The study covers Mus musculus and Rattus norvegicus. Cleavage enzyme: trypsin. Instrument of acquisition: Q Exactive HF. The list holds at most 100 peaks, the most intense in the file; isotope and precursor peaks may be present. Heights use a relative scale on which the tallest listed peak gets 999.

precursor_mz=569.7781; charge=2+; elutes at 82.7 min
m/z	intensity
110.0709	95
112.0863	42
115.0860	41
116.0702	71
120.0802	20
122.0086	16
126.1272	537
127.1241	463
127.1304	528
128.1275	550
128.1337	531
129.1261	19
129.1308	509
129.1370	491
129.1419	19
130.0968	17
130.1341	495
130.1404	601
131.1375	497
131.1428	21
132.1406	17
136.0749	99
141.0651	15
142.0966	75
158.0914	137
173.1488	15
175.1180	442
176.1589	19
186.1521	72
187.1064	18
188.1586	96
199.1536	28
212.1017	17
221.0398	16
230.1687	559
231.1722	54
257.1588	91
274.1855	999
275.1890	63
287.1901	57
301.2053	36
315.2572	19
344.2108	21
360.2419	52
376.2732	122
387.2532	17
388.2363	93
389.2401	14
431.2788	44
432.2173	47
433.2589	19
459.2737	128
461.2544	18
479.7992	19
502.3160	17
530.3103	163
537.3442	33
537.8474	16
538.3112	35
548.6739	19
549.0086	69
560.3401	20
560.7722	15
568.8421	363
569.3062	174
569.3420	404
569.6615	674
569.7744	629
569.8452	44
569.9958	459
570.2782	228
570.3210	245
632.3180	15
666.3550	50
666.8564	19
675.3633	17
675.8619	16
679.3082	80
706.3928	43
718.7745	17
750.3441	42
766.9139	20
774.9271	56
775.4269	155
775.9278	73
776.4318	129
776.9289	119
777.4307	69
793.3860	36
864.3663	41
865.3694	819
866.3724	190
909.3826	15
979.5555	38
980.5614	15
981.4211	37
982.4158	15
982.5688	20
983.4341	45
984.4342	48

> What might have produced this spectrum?
#1 (+229.16)-GTAAC(+45.99)ADVR (0.99)

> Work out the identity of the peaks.
112.09 Imm-R-NH3, 126.13 reporter, 127.12 reporter, 127.13 reporter, 128.13 reporter, 128.13 reporter, 129.13 reporter, 129.13 reporter, 129.14 reporter, 129.14 reporter, 130.13 reporter, 130.14 reporter, 131.14 reporter, 131.14 reporter, 132.14 reporter iso1, 158.09 y1-NH3, 175.12 y1, 221.04 int AC(+45.99), 230.17 intact tag, 231.17 intact tag iso1, 257.16 y2-NH3, 274.19 y2, 275.19 y2 iso1, 287.19 b1, 360.24 a2, 388.24 b2, 389.24 b2 iso1, 431.28 a3, 459.27 b3, 502.32 a4, 530.31 b4, 560.77 precursor-H2O 2+, 569.77 precursor 2+, 570.28 precursor 2+ iso1, 679.31 b5, 750.34 b6, 865.37 b7, 866.37 b7 iso1

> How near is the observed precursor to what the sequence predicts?
Error -5.0 ppm vs. calculated m/z 569.7810.

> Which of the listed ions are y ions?
y1 and y2.